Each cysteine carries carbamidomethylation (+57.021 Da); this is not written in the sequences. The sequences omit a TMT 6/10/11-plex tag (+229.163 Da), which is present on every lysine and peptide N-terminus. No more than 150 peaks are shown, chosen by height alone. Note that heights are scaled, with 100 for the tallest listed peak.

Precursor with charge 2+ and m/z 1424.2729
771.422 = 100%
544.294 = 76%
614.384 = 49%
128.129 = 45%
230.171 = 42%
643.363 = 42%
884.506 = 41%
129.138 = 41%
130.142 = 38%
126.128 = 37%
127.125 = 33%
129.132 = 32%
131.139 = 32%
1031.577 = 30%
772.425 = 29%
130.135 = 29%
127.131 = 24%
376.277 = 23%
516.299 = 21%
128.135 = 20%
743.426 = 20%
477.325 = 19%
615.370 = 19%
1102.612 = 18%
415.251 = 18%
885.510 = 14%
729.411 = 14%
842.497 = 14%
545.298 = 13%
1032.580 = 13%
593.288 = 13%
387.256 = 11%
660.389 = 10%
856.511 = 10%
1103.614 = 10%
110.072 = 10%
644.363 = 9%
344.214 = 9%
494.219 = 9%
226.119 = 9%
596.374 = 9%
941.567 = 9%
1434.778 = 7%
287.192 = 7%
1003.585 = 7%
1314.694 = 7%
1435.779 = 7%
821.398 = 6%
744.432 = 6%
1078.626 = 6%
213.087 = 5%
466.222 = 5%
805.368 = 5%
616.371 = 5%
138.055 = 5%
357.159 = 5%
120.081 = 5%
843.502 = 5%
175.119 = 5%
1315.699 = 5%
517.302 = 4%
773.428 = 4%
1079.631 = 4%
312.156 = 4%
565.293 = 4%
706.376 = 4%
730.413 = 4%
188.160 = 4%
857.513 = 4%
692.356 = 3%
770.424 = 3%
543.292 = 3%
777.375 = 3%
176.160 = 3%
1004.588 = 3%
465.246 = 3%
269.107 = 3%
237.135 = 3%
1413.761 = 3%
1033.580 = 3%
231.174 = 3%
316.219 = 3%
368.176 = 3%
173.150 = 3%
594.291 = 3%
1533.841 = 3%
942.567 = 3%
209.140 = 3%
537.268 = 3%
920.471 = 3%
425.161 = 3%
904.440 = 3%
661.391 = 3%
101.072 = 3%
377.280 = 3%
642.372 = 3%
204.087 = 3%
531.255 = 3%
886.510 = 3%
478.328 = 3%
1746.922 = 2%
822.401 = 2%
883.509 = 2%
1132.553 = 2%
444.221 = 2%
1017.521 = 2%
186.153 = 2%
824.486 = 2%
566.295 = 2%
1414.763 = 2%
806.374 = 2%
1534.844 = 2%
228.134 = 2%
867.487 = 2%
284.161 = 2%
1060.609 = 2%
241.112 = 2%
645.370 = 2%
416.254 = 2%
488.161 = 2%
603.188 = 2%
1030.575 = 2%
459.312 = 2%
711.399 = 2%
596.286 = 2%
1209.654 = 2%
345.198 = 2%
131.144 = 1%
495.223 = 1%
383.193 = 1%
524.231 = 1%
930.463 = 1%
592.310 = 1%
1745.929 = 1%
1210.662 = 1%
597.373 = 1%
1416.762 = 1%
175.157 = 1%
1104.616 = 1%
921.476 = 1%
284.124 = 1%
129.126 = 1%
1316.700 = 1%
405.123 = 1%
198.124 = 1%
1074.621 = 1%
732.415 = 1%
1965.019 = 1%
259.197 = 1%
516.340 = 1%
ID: GGAEVQIFAPDVPQMHVIDHTK
Posterior probability: 99%
Mods: only the fixed ones
Elemental formula: C122[13C]8H205N31[15N]2O36S
Theoretical neutral mass: 2846.5155 Da
Bond coverage: 19 of 21
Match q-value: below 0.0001
Observed mass: 2846.531 Da
Residues whose order the peaks leave open: P10-D11, P13-Q14
Peak identities:
376.277: y_1
477.325: y_2
614.384: y_3
729.411: y_4
842.497: y_5
941.567: y_6
1078.626: y_7
1209.654: y_8
1434.778: y_10
1533.841: y_11
1745.929: y_13
287.192: b_1
344.214: b_2
415.251: b_3
544.294: b_4
643.363: b_5
771.422: b_6
884.506: b_7
1031.577: b_8
1102.612: b_9
1314.694: b_11
1413.761: b_12
459.312: y_2-H2O
596.374: y_3-H2O
711.399: y_4-H2O
824.486: y_5-H2O
1060.609: y_7-H2O
1416.762: y_10-H2O
867.487: b_7-NH3
259.197: a_1
316.219: a_2
387.256: a_3
516.299: a_4
615.370: a_5
743.426: a_6
856.511: a_7
1003.585: a_8
1074.621: a_9
198.124: int(PQ-CO)
209.140: int(HV-CO)
213.087: int(PD)
226.119: int(PQ)
228.134: int(VQ)
237.135: int(HV)
241.112: int(MH-CO)
269.107: int(MH)
284.124: int(APD)
312.156: int(PDV)
357.159: int(PQM)
368.176: int(MHV)
383.193: int(APDV)
465.246: int(HVID)
494.219: int(PQMH)
537.268: int(PDVPQ)
593.288: int(PQMHV)
706.376: int(PQMHVI)
101.072: imm(Q)
110.072: imm(H)
120.081: imm(F)
230.171: tag ion
126.128: tag reporter
127.125: tag reporter
127.131: tag reporter
128.129: tag reporter
128.135: tag reporter
129.126: tag reporter
129.132: tag reporter
129.138: tag reporter
130.135: tag reporter
130.142: tag reporter
131.139: tag reporter
131.144: tag reporter
231.174: tag ion 13C
377.280: y_1 13C
416.254: b_3 13C
478.328: y_2 13C
495.223: int(PQMH) 13C
517.302: a_4 13C
545.298: b_4 13C
594.291: int(PQMHV) 13C
597.373: y_3-H2O 13C
616.371: a_5 13C
644.363: b_5 13C
645.370: b_5 13C2
730.413: y_4 13C
744.432: a_6 13C
772.425: b_6 13C
773.428: b_6 13C2
843.502: y_5 13C
857.513: a_7 13C
885.510: b_7 13C
886.510: b_7 13C2
942.567: y_6 13C
1004.588: a_8 13C
1032.580: b_8 13C
1033.580: b_8 13C2
1079.631: y_7 13C
1103.614: b_9 13C
1104.616: b_9 13C2
1210.662: y_8 13C
1315.699: b_11 13C
1316.700: b_11 13C2
1414.763: b_12 13C
1435.779: y_10 13C
1534.844: y_11 13C

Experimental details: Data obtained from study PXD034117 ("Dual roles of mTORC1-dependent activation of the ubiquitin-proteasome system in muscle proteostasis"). The sample analysed here came from Mus musculus. Recorded for this sample: material: skeletal muscle. Proteolysis was carried out with trypsin. Acquired on Q Exactive HF.